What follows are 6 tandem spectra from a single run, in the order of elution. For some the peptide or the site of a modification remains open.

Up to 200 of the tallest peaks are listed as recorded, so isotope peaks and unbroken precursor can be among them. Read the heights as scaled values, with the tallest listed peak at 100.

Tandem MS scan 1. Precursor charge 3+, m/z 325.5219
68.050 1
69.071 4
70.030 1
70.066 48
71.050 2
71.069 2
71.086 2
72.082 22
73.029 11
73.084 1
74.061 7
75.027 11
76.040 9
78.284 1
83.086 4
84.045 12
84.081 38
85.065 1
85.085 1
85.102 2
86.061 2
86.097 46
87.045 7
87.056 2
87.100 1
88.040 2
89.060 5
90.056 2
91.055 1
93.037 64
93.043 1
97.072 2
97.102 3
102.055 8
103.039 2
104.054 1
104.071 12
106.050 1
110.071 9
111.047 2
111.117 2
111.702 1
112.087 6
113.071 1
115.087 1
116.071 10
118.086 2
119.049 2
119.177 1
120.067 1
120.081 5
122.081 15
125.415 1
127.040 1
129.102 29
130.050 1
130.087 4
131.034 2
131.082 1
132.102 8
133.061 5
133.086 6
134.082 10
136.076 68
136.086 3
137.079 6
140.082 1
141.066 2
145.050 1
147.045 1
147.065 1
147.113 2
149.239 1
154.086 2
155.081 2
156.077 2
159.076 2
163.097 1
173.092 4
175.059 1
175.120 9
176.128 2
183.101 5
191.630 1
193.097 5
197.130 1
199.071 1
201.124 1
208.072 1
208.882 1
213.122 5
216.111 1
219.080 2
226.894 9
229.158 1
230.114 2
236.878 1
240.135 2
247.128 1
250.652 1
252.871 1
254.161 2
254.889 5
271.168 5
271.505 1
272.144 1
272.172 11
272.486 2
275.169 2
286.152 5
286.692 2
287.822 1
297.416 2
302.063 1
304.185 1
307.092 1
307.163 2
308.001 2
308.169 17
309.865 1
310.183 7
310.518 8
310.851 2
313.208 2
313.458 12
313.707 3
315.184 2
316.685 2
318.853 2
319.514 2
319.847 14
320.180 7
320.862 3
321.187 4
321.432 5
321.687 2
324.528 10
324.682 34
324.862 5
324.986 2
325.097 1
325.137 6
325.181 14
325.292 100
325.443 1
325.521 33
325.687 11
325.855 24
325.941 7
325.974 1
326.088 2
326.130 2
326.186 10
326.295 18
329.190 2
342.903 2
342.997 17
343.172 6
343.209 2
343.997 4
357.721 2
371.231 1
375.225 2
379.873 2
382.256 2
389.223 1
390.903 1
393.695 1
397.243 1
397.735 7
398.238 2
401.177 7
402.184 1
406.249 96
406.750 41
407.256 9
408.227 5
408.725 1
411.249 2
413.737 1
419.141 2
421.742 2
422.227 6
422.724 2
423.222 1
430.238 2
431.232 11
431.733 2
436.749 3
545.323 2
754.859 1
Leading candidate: unknown

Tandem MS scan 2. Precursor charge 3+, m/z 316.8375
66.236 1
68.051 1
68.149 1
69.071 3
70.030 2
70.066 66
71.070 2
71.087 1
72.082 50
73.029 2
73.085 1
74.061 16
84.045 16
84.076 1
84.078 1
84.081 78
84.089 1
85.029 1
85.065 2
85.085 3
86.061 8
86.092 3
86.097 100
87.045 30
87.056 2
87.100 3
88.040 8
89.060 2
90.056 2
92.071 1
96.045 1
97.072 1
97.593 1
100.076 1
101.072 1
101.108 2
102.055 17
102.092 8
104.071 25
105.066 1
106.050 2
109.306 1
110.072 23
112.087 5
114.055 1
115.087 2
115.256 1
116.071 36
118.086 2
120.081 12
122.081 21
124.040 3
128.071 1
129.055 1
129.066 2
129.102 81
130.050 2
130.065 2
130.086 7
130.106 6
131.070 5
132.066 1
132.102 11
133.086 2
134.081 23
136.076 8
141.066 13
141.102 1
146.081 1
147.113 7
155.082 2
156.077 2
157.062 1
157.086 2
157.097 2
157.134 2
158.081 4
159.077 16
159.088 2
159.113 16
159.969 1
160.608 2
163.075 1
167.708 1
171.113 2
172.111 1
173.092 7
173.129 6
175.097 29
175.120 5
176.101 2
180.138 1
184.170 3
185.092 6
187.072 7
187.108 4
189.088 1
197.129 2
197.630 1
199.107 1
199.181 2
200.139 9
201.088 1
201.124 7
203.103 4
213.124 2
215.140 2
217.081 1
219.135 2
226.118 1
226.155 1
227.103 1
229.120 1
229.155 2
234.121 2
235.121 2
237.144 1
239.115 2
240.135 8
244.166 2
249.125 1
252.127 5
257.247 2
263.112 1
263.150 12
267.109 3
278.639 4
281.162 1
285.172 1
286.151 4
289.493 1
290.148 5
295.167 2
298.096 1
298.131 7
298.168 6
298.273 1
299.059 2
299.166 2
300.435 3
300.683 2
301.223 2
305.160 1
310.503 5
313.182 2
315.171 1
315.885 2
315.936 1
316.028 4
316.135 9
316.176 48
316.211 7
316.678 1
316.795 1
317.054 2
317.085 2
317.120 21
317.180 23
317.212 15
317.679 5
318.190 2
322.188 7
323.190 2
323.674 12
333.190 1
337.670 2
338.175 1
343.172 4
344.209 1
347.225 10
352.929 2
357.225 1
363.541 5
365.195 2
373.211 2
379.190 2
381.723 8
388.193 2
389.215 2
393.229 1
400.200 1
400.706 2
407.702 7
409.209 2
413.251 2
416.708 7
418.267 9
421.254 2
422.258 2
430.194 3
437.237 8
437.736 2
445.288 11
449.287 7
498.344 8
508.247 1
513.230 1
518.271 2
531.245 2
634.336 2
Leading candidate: GEKDTAKSL
Certainty: 0.65
Also possible: other (prob. 0.35)
Fragment matches: 86.097 imm. L/I | 84.081 imm. K-NH3 | 102.055 imm. E | 84.045 imm. E-H2O | 74.061 imm. T | 159.077 a2 | 132.102 y1 | 347.225 y3 | 418.267 y4 | 88.040 imm. D | 437.237 y8-H2O++ | 381.723 y7++ | 187.072 b2 | 201.124 y2-H2O | 87.100 imm. L/I M+1 | 430.194 b4 | 101.108 imm. K | 437.736 y8-H2O++ M+1 | 531.245 b5 | 634.336 y6 | 373.211 y7-NH3++ | 219.135 y2 | 409.209 b8++ | 400.200 b8-H2O++ | 513.230 b5-H2O | 315.171 b3

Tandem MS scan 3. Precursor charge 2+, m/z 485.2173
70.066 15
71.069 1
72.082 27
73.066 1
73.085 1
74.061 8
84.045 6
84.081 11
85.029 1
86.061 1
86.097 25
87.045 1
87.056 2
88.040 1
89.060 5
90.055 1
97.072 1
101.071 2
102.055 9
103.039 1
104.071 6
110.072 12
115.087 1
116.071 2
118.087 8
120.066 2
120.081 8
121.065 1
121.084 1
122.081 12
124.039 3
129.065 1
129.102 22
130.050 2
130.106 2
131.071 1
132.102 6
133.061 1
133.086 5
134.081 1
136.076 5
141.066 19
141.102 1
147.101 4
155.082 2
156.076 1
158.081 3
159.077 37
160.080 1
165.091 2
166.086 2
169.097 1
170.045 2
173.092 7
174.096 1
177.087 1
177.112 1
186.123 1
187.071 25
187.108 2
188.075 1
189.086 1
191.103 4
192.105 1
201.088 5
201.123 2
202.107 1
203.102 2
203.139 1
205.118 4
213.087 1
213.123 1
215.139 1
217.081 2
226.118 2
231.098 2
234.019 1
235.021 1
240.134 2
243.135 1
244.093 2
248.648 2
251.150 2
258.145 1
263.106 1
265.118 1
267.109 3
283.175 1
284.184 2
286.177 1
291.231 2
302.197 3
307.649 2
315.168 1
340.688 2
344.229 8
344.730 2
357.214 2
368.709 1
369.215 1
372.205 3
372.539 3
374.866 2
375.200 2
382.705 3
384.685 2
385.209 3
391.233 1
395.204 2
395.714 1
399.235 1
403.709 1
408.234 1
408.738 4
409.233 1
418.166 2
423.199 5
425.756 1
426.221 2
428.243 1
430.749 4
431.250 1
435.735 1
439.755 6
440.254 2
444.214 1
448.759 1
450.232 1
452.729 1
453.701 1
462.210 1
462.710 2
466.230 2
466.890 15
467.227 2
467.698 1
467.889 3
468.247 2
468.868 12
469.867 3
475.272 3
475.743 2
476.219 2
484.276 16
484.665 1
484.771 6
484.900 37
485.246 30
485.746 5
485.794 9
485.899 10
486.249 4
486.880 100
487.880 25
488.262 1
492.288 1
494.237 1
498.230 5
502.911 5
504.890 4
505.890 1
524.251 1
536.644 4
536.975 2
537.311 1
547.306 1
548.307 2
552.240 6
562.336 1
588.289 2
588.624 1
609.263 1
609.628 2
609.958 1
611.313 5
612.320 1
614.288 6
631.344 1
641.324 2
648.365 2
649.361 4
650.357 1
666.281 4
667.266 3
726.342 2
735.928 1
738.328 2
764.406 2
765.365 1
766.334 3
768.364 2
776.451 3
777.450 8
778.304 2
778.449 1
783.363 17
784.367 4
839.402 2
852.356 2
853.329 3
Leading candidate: GEGDIHENV
Certainty: 0.90
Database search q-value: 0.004 | Protein match: Jupiter microtubule associated homolog 1 (JPT1, Q9UK76) | Residues whose order the peaks leave open: G1-E2, E7-N8
Fragment matches: 159.077 a2 | 72.082 imm. V | 187.071 b2 | 86.097 imm. L/I | 783.363 y7 | 110.072 imm. H | 102.055 imm. E | 118.087 y1 | 84.045 imm. E-H2O | 611.313 y5 | 423.199 int(GDIH) | 498.230 y4 | 784.367 y7 M+1 | 766.334 y7-NH3 | 87.056 imm. N | 244.093 b3 | 726.342 y6 | 418.166 b8-NH3++ | 852.356 b8 | 160.080 a2 M+1 | 188.075 b2 M+1 | 612.320 y5 M+1 | 73.085 imm. V M+1 | 494.237 int(IHEN) | 609.263 b6 | 88.040 imm. D

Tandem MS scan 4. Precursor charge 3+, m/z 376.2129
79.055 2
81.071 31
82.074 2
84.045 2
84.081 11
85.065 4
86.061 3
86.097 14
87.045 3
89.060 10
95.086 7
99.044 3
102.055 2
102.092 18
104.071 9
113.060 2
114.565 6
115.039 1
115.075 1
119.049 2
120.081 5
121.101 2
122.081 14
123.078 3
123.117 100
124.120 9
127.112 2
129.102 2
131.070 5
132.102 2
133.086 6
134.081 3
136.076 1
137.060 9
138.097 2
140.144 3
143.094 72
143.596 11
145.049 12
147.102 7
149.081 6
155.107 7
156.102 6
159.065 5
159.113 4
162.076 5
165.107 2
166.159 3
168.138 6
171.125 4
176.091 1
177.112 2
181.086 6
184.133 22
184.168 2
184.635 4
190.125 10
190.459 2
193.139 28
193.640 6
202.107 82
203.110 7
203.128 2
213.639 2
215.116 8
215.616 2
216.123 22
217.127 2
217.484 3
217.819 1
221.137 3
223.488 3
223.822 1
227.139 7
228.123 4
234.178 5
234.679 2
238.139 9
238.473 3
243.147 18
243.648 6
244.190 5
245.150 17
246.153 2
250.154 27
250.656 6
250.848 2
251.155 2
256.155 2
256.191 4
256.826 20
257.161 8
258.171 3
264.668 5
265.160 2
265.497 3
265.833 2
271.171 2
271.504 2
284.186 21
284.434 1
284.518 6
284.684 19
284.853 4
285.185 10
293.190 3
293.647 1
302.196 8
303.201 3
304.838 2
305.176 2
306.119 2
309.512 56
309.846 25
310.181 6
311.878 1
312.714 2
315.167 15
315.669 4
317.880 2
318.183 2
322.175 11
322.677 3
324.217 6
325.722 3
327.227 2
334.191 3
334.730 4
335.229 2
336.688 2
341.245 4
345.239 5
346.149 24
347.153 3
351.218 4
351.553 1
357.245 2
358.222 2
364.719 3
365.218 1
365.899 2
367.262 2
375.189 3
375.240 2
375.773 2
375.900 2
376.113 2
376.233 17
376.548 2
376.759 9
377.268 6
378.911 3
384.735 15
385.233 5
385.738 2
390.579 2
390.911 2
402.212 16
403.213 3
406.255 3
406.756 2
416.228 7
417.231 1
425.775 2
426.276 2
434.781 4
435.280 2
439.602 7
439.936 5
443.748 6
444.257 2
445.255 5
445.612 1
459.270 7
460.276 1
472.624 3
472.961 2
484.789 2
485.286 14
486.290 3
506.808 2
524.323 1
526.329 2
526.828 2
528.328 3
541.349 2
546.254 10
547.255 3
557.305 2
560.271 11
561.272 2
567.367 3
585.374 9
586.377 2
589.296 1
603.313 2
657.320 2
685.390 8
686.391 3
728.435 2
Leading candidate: no reliable match

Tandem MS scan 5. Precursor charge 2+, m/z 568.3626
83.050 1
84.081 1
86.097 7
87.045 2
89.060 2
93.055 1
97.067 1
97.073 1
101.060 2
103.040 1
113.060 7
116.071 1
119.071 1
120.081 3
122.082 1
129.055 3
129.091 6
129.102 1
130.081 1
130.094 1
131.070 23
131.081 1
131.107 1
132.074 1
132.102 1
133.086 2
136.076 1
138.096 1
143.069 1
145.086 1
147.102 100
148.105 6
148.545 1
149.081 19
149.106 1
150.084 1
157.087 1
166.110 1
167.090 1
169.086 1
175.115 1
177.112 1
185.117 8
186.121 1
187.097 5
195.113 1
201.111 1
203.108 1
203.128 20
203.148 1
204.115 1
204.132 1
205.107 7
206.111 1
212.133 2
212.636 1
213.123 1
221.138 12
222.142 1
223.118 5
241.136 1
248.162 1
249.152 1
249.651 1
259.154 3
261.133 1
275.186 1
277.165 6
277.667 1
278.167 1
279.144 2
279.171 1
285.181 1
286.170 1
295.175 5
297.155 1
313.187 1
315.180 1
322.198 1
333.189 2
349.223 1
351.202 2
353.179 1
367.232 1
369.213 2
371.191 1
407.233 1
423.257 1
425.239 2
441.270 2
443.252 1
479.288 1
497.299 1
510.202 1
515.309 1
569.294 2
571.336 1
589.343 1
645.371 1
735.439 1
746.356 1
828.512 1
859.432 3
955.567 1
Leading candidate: none found

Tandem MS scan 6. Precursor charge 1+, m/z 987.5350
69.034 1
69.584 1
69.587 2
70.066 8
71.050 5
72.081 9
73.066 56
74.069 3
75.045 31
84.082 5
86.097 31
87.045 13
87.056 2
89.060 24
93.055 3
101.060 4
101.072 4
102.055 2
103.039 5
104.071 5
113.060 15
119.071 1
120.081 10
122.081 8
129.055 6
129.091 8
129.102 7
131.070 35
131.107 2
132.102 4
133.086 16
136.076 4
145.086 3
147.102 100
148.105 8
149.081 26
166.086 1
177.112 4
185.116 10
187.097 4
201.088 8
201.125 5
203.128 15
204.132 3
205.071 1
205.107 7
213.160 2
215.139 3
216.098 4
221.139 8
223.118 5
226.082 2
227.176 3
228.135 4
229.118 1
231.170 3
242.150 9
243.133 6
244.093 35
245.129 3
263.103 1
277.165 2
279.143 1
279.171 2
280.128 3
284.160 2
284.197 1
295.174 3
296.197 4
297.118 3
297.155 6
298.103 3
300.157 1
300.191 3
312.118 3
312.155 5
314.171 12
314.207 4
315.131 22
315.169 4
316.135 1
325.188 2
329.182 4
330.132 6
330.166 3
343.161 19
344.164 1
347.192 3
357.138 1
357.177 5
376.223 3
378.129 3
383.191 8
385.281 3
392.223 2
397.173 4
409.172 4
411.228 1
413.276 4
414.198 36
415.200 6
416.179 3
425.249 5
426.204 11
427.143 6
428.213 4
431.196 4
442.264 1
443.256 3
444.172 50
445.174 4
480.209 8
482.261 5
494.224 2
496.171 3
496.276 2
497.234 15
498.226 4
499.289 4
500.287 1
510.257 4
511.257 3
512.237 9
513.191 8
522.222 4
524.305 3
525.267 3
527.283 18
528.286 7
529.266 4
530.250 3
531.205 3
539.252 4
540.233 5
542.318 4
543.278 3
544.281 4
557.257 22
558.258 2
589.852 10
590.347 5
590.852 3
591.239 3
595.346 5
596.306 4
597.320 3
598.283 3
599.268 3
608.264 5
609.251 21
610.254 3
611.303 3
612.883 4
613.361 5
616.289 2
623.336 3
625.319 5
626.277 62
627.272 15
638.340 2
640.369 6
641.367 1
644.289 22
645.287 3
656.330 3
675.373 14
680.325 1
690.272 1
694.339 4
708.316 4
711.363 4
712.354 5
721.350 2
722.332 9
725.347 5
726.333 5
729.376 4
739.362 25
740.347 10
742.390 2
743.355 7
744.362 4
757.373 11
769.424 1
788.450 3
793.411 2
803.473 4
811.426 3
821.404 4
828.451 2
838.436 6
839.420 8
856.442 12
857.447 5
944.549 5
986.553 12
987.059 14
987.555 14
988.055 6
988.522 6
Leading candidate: NEAELSLVL
Certainty: 0.95
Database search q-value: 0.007 | Protein match: Vacuolar protein sorting-associated protein 16 homolog (VPS16, Q9H269) | Residues whose order the peaks leave open: N1-E2
Fragment matches: 626.277 b6-H2O | 444.172 b4 | 244.093 b2 | 86.097 imm. L/I | 739.362 b7-H2O | 315.131 b3 | 644.289 b6 | 557.257 b5 | 314.171 int(AEL) | 856.442 b8 | 757.373 b7 | 740.347 b7-NH3 | 72.081 imm. V | 839.420 b8-NH3 | 330.132 int(EAE) | 427.143 b4-NH3 | 838.436 b8-H2O | 312.155 int(ELS-H2O) | 857.447 b8 M+1 | 540.233 b5-NH3 | 445.174 b4 M+1 | 529.266 a5 | 132.102 y1 | 216.098 a2 | 314.207 int(LSL) | 539.252 b5-H2O | 413.276 y4-H2O | 296.197 int(LSL-H2O) | 729.376 a7 | 645.287 b6 M+1 | 231.170 y2 | 300.191 int(SLV) | 312.118 int(EAE-H2O) | 416.179 a4 | 330.166 int(ELS) | 213.160 y2-H2O | 828.451 a8 | 102.055 imm. E | 558.258 b5 M+1 | 87.056 a1 | 316.135 b3 M+1

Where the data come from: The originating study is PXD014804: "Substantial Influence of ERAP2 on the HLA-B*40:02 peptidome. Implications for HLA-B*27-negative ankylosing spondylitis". The sample is from Homo sapiens. The study asks how the aminopeptidase ERAP2 shapes the peptide repertoire presented by HLA-B*40:02, an MHC class I allele linked to ankylosing spondylitis. HLA-B*40:02-bound peptides from wild-type and CRISPR ERAP2-knockout C1R-B*40:02 transfectant cells were compared by label-free quantitative LC-MS/MS, with three independent preparations per cell line. Sample conditions: strain: HMy2.C1R transfected with HLA-B*40:02; material: B lymphoblastoid cells; extract: HLA class I-bound peptides (W6/32 immunoaffinity, acid elution). Protease treatment was omitted before the peptides were measured. Recorded with HCD fragmentation (instrument: Q Exactive).